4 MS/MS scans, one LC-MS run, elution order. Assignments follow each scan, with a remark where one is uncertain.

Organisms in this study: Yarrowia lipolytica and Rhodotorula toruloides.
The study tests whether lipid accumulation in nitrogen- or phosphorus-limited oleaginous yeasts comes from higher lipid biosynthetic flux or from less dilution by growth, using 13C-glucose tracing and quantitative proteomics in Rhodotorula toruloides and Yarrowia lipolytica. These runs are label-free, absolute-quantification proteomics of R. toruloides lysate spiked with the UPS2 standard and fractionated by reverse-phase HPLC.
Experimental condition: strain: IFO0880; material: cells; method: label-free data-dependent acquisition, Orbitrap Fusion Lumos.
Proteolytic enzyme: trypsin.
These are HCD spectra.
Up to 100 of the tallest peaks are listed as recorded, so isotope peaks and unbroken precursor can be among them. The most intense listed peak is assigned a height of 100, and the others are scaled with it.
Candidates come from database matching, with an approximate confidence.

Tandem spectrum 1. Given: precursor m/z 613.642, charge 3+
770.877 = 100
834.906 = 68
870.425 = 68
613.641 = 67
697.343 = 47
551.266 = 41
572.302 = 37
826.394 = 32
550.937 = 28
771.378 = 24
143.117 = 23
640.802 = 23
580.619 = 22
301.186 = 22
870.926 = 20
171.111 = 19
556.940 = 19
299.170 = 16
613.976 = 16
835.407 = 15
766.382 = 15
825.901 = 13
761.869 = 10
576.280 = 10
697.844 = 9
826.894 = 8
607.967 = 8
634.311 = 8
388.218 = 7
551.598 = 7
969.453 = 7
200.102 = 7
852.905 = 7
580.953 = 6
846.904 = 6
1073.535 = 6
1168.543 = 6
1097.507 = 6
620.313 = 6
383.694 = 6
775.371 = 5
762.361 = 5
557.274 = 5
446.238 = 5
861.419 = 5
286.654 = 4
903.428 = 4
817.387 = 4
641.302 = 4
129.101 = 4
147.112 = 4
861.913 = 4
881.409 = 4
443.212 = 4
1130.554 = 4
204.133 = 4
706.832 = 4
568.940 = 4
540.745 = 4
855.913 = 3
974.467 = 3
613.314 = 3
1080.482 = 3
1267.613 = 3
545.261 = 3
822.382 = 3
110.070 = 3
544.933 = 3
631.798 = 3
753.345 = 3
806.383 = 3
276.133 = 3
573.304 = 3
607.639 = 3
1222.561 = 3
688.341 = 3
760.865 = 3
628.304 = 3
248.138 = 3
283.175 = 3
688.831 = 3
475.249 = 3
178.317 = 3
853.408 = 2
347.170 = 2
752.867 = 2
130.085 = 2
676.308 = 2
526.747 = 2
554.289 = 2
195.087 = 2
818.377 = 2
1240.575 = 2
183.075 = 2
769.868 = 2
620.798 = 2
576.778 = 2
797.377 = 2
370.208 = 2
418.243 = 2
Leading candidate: VAQFIENRDGHPSSPGK
Match confidence: high
Alternative assignments: none in contention
Formula: C79H123N25O26
Matched peaks: 110.070 Imm-H, 129.101 y1-H2O, 130.085 y1-NH3, 143.117 a2, 147.112 y1, 171.111 b2, 195.087 internal GH, 200.102 internal AQ, 204.133 y2, 248.138 internal QF-CO, 276.133 internal QF, 283.175 y3-H2O, 286.654 y6 2+, 299.170 b3, 301.186 y3, 347.170 internal AQF, 370.208 y4-H2O, 383.694 y8 2+, 388.218 y4, 418.243 a4, 446.238 b4, 475.249 y5, 554.289 y6-H2O, 556.940 y15 3+, 557.274 y15 3+ isotope, 572.302 y6, 573.304 y6 isotope, 576.280 y11 2+, 576.778 y11 2+ isotope, 580.619 y16 3+, 580.953 y16 3+ isotope, 607.639 p-H2O 3+, 607.967 p-NH3 3+, 613.641 p 3+, 613.976 p 3+ isotope, 631.798 y12-H2O 2+, 634.311 b11 2+, 640.802 y12 2+, 641.302 y12 2+ isotope, 688.341 y13-H2O 2+, 688.831 y13-NH3 2+, 697.343 y13 2+, 697.844 y13 2+ isotope, 760.865 b14-H2O 2+, 761.869 y14-H2O 2+, 766.382 y8, 769.868 b14 2+, 770.877 y14 2+, 771.378 y14 2+ isotope, 825.901 y15-H2O 2+, 826.394 y15-NH3 2+, 826.894 y15-NH3 2+ isotope, 834.906 y15 2+, 835.407 y15 2+ isotope, 846.904 b16 2+, 861.419 y16-H2O 2+, 861.913 y16-H2O 2+ isotope, 870.425 y16 2+, 870.926 y16 2+ isotope, 881.409 y9, 1073.535 b9, 1130.554 b10, 1267.613 b11

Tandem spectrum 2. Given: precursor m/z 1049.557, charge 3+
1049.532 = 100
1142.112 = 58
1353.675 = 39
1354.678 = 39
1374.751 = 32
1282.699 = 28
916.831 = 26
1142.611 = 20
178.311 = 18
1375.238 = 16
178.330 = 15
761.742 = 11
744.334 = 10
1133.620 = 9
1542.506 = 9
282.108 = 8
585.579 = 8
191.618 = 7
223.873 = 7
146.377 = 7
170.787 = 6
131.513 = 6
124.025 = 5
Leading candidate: DSPVPSPALPPAQPAPPKPPRPADEQPPPAK
Match confidence: low
Alternative assignments: none in contention
Matched peaks: 282.108 b3-H2O, 1133.620 b23 2+, 1142.112 y22 2+, 1142.611 y22 2+ isotope, 1282.699 y25 2+, 1374.751 y27 2+

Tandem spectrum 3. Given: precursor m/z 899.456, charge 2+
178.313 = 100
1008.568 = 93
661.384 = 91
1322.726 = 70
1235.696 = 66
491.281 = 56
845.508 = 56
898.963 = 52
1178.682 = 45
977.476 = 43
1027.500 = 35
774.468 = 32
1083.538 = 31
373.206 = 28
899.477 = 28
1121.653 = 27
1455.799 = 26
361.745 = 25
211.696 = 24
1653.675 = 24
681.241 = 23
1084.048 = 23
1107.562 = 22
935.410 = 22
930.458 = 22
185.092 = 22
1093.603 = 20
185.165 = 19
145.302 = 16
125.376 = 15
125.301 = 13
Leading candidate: EMGGTSGGLYAIGLSGLSK
Match confidence: high
Alternative assignments: none in contention
Formula: C77H128N20O27S
Matched peaks: 491.281 y5, 661.384 y7, 774.468 y8, 845.508 y9, 1008.568 y10, 1121.653 y11, 1178.682 y12, 1235.696 y13, 1322.726 y14

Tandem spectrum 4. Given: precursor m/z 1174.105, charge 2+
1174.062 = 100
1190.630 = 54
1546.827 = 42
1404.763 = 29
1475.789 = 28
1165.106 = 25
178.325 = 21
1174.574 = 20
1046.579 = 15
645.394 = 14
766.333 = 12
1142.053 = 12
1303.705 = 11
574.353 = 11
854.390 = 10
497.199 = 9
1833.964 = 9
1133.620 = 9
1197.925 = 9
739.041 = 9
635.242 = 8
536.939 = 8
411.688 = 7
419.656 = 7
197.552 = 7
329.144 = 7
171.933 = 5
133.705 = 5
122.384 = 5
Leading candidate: QGQEASSIAATIGSGASSVASLNLK
Match confidence: fairly high
Alternative assignments: none in contention
Formula: C97H167N29O38
Matched peaks: 329.144 internal QEA, 497.199 b5-NH3, 574.353 y5, 645.394 y6, 854.390 b9-H2O, 1046.579 y11, 1133.620 y12, 1165.106 p-H2O 2+, 1190.630 y13, 1303.705 y14, 1404.763 y15, 1475.789 y16, 1546.827 y17, 1833.964 y20